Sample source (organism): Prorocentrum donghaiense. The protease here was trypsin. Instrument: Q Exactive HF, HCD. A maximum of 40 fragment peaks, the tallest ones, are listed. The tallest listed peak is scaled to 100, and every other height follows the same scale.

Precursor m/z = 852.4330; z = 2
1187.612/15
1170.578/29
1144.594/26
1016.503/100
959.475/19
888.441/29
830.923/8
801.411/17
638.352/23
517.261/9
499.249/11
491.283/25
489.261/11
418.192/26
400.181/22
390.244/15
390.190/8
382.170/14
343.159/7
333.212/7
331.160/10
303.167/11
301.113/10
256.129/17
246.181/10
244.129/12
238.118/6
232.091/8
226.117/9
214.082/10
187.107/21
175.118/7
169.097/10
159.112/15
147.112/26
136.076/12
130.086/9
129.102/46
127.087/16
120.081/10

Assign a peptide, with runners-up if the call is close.
VSSSGVK[+43.0058]GASYFTGSVK
How sure: 90%
Lower-ranked matches: none found

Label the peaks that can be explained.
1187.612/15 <y11+>
1170.578/29 <y11-NH3+>
1144.594/26 <unassigned>
1016.503/100 <y10+>
959.475/19 <y9+>
888.441/29 <y8+>
830.923/8 <unassigned>
801.411/17 <y7+>
638.352/23 <y6+>
517.261/9 <b6+>
499.249/11 <b6-H2O+>
491.283/25 <y5+>
489.261/11 <unassigned>
418.192/26 <b5+>
400.181/22 <b5-H2O+>
390.244/15 <unassigned>
390.190/8 <unassigned>
382.170/14 <unassigned>
343.159/7 <b4-H2O+>
333.212/7 <y3+>
331.160/10 <internal-SSGV>
303.167/11 <unassigned>
301.113/10 <unassigned>
256.129/17 <b3-H2O+>
246.181/10 <y2+>
244.129/12 <internal-SGV>
238.118/6 <unassigned>
232.091/8 <internal-SSG>
226.117/9 <internal-SGV-H2O>
214.082/10 <internal-SSG-H2O>
187.107/21 <b2+>
175.118/7 <unassigned>
169.097/10 <b2-H2O+>
159.112/15 <a2+>
147.112/26 <y1+>
136.076/12 <imm. Y>
130.086/9 <y1-NH3+>
129.102/46 <y1-H2O+>
127.087/16 <unassigned>
120.081/10 <imm. F>